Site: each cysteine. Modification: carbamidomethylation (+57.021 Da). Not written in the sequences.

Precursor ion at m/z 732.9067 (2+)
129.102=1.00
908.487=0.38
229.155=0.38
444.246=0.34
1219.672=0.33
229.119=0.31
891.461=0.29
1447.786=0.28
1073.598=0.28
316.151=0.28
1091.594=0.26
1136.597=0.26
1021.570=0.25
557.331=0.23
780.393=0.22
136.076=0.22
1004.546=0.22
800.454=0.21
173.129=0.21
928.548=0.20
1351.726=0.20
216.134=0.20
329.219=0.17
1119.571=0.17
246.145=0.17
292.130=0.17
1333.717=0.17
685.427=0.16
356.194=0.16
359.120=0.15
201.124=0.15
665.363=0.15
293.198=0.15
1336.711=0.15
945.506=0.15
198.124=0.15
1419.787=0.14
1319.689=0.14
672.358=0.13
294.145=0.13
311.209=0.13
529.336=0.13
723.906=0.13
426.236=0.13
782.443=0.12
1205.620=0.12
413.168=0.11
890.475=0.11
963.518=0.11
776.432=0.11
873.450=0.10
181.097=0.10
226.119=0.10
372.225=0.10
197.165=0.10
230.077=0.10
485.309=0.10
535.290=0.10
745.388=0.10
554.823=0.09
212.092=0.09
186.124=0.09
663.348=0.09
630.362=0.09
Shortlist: {"KSIDLKDKYQNL": 0.99}
Modifications: none | Chemical formula: C65H109N17O21 | Calculated monoisotopic mass: 1463.7984 Da | Error: +0.3 ppm | Cleavages seen: 10 of 11 | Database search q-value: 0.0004 | Protein match: Chaperonin homolog Hsp-60, mitochondrial (hsp-60, P50140) | Residues: 73-84 | Species: Caenorhabditis elegans | Neutral mass: 1463.799 Da | Order taken from the database: Y9-Q10
Assignments:
129.102=1.00 <?>
908.487=0.38 <y7>
229.155=0.38 <?>
444.246=0.34 <b4>
1219.672=0.33 <b10>
229.119=0.31 <y2-NH3>
891.461=0.29 <y7-NH3>
1447.786=0.28 <?>
1073.598=0.28 <b9-H2O>
316.151=0.28 <internal SID>
1091.594=0.26 <?>
1136.597=0.26 <y9>
1021.570=0.25 <y8>
557.331=0.23 <b5>
780.393=0.22 <y6>
136.076=0.22 <Imm-Y>
1004.546=0.22 <y8-NH3>
800.454=0.21 <b7>
173.129=0.21 <internal SI-CO>
928.548=0.20 <b8>
1351.726=0.20 <?>
216.134=0.20 <b2>
329.219=0.17 <b3>
1119.571=0.17 <y9-NH3>
246.145=0.17 <y2>
292.130=0.17 <internal YQ>
1333.717=0.17 <b11>
685.427=0.16 <b6>
356.194=0.16 <y3-H2O>
359.120=0.15 <?>
201.124=0.15 <internal SI>
665.363=0.15 <y5>
293.198=0.15 <?>
1336.711=0.15 <y11>
945.506=0.15 <?>
198.124=0.15 <b2-H2O>
1419.787=0.14 <?>
1319.689=0.14 <y11-NH3>
672.358=0.13 <?>
294.145=0.13 <?>
311.209=0.13 <b3-H2O>
529.336=0.13 <a5>
723.906=0.13 <parent-H2O++>
426.236=0.13 <b4-H2O>
782.443=0.12 <b7-H2O>
1205.620=0.12 <?>
413.168=0.11 <?>
890.475=0.11 <y7-H2O>
963.518=0.11 <?>
776.432=0.11 <?>
873.450=0.10 <?>
181.097=0.10 <?>
226.119=0.10 <?>
372.225=0.10 <internal KDK>
197.165=0.10 <?>
230.077=0.10 <?>
485.309=0.10 <internal LKDK>
535.290=0.10 <internal KDKY>
745.388=0.10 <?>
554.823=0.09 <?>
212.092=0.09 <?>
186.124=0.09 <?>
663.348=0.09 <?>
630.362=0.09 <?>

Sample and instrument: Material from Caenorhabditis elegans was analysed. enzyme=chymotrypsin.